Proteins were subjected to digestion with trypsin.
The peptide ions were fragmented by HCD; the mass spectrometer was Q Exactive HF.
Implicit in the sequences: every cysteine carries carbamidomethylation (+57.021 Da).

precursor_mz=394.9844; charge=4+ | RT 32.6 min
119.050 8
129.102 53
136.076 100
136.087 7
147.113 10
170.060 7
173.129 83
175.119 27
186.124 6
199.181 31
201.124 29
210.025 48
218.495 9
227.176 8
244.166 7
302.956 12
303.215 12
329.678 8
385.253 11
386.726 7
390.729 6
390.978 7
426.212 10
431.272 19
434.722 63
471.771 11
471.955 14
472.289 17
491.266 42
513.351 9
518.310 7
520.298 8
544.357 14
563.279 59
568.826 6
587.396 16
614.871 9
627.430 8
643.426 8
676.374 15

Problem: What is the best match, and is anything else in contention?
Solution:
- YGKKVQTEVLQKR	confident

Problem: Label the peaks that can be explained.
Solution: immonium Y = 136.08, y1 = 175.12, y3 = 431.27, y12+++ iso1 = 472.29, y4 = 544.36, y12+++ = 471.96, y2 = 303.22, y10++ = 614.87, y5 = 643.43, prec-NH3++++ iso1 = 390.98, prec-NH3++++ = 390.73